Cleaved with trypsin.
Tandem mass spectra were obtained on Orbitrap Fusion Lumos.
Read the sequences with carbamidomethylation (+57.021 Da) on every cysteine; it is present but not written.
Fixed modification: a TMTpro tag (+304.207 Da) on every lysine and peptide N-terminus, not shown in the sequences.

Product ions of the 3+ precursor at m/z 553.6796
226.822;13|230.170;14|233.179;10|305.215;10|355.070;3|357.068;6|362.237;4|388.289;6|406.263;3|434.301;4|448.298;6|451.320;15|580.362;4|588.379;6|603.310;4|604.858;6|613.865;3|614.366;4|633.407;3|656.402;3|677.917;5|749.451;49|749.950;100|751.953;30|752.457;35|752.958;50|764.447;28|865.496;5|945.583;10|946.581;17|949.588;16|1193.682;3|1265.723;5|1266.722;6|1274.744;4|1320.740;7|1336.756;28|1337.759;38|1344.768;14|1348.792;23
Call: GKTPSEK
Conf.: good, 90%
Monoisotopic mass: 1658.0185 Da | Mass error: -0.9 ppm | Intensity explained: 13% | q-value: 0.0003 | Neutral mass: 1658.017 Da | Stretches of unproven order: P4-S5
Explained peaks: 451.320 = y1, 580.362 = y2, 764.447 = y4, 865.496 = y5, 362.237 = b1, 448.298 = b3²⁺, 604.858 = b6²⁺, 305.215 = cleaved tag